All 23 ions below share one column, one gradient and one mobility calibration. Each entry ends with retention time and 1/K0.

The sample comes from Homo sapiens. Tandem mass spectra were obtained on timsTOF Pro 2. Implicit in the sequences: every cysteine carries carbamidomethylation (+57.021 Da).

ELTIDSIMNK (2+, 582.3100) RT 68.6 min; 1/K0 = 0.918
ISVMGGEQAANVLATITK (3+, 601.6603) RT 86.5 min; 1/K0 = 0.910
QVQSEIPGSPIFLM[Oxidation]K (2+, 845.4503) RT 73.8 min; 1/K0 = 1.076
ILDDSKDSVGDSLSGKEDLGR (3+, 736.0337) RT 53.7 min; 1/K0 = 1.025
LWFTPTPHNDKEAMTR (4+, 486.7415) RT 54.9 min; 1/K0 = 0.868
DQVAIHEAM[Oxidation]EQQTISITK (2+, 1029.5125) RT 54.9 min; 1/K0 = 1.226
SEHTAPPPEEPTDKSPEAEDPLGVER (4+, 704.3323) RT 51.1 min; 1/K0 = 0.923
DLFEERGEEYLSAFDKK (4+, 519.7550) RT 75.0 min; 1/K0 = 0.818
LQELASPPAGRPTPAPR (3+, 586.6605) RT 44.9 min; 1/K0 = 0.926
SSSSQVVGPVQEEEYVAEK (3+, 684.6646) RT 58.9 min; 1/K0 = 0.920
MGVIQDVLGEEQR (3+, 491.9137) RT 71.4 min; 1/K0 = 0.800
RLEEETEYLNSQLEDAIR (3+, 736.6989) RT 74.5 min; 1/K0 = 0.986
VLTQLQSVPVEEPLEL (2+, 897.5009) RT 96.4 min; 1/K0 = 1.160
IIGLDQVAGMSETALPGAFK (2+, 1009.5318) RT 94.1 min; 1/K0 = 1.192
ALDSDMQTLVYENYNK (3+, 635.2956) RT 71.6 min; 1/K0 = 0.924
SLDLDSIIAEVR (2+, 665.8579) RT 90.2 min; 1/K0 = 0.976
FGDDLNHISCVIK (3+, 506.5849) RT 63.5 min; 1/K0 = 0.819
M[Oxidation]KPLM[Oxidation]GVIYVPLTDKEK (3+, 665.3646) RT 60.1 min; 1/K0 = 1.005
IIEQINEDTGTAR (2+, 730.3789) RT 45.7 min; 1/K0 = 1.016
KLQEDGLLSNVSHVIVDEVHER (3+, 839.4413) RT 77.3 min; 1/K0 = 1.067
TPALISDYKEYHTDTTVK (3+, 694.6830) RT 53.7 min; 1/K0 = 0.967
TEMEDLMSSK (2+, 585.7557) RT 52.8 min; 1/K0 = 0.935
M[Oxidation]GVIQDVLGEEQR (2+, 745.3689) RT 65.8 min; 1/K0 = 1.024